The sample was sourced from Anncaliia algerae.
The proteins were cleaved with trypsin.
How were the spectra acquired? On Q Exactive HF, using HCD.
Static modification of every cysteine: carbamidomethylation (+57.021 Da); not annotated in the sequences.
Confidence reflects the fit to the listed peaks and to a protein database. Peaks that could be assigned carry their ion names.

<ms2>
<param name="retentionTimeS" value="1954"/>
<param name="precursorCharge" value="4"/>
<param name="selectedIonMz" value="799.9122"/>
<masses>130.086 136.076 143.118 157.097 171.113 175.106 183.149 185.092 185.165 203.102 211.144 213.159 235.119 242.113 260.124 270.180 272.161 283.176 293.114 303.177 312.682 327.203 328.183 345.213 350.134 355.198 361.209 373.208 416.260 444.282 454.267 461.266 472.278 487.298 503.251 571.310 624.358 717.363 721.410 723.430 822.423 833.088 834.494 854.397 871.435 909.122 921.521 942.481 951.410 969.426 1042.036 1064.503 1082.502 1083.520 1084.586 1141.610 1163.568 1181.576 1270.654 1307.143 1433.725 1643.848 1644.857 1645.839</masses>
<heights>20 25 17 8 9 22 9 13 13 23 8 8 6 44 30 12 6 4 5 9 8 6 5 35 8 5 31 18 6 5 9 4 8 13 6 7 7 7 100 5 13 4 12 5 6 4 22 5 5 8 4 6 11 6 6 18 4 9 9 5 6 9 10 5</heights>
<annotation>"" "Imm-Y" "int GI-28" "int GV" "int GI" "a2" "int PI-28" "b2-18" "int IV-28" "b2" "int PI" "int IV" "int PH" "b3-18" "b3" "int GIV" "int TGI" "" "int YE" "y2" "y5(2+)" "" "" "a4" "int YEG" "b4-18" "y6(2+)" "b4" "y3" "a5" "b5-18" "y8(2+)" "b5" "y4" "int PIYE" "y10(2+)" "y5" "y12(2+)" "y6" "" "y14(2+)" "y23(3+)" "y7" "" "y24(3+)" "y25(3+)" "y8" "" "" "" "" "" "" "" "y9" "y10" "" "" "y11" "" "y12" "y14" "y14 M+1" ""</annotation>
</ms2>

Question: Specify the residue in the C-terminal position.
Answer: That is arginine (R).

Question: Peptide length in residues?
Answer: 30 residues.

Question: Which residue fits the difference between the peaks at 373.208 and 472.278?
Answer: Delta = 99.070; match: valine (V) (residue mass 99.068).

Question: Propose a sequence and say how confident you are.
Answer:
* TTGIVLDSGDGVTHTVPIYEGYSLPHAIQR [0.99]

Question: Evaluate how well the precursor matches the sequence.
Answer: From the calculated m/z, 799.9123, an error of -0.1 ppm follows.

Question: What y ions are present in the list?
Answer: y2, y3, y4, y5, y6, y7, y8, y9, y10, y11, y12, y14, y23, y24 and y25.